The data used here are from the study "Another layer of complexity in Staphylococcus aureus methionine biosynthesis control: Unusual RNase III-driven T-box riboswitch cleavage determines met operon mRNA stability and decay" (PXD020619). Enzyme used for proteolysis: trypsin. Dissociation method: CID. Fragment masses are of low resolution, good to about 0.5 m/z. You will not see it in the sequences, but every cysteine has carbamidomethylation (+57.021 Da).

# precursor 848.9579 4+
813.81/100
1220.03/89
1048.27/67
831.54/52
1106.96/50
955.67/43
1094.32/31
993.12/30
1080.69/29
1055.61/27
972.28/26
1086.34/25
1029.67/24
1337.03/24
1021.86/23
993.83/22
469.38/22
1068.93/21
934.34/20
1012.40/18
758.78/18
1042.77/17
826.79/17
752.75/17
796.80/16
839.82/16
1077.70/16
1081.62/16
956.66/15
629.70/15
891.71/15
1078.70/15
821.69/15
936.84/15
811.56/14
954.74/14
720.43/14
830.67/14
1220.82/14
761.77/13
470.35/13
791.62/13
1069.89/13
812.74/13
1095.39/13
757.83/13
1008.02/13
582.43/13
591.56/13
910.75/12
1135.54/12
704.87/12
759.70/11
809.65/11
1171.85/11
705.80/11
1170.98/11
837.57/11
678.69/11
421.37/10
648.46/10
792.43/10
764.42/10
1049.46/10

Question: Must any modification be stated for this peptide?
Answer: Yes, as follows: a heavy SILAC label on K3 and a heavy SILAC label on K31.

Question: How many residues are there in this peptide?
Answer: Peptide length = 31 residues.

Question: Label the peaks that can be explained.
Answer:
- 1021.86: y9
- 629.70: y11++ +HV
- 821.69: y15++
- 936.84: y17++ +ET
- 993.12: y18++ +L
- 1106.96: y21++ +GGI
- 1220.03: y23++ +PE
- 813.81: y23+++
- 421.37: b7++
- 955.67: b8 +N
- 591.56: b10++ +PE
- 648.46: b12++ +GG
- 761.77: b14++ +IL
- 1012.40: b19++
- 1068.93: b20++ +I
- 1337.03: b25++
- 1048.27: b29+++
- 956.66: b8 isotope

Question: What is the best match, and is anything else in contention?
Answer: HQK(+8)PTQLNPEGGILETEAAIHVSNVQLLDPK(+8) (confident, 99%)

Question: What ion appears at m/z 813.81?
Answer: Peak at m/z 813.81, assigned y23+++: the last 23 residues (PEGGILETEAAIHVSNVQLLDPK), charge 3+.

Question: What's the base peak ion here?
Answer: m/z: 813.81 | Ion: y23+++ | Description: the last 23 residues (PEGGILETEAAIHVSNVQLLDPK), charge 3+

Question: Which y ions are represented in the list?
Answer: y9, y11, y15, y17, y18, y21 and y23.